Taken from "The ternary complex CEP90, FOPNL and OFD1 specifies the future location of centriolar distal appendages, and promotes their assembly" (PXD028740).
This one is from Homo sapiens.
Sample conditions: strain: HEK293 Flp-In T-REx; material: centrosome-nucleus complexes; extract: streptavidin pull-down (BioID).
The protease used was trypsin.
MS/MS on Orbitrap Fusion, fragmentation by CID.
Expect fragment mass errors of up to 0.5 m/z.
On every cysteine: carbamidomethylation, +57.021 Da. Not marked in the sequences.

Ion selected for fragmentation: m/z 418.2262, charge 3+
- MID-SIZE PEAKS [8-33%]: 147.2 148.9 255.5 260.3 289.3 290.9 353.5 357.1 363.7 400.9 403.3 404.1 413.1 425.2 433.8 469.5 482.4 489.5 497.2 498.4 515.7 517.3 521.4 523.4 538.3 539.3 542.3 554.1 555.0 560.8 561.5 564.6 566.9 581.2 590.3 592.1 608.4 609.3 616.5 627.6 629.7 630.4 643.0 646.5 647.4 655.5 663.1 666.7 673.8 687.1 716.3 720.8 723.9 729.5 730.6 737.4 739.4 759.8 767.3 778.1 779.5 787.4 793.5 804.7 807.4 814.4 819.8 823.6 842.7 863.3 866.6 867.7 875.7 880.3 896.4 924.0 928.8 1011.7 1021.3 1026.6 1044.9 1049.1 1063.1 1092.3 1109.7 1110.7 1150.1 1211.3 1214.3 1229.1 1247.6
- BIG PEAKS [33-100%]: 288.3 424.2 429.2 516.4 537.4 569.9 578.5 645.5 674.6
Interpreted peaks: {"y5": 645.5, "b5": 537.4, "y2": 288.3, "y4": 516.4, "b4": 424.2, "y4-H2O": 498.4, "y5 isotope": 646.5, "b7": 737.4, "y3": 403.3, "b6": 608.4, "b4 isotope": 425.2}
Putative IDs:
- THGQLAEIDLR (confidence 99%)
Chemical formula: C53H89N17O18
Precursor mass error: -0.3 ppm
Bond coverage: 6 of 10
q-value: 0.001
Protein's organism: Homo sapiens
Specificity: one end was not made by the enzyme
Order not shown by the fragments: T1-Q4, L10-R11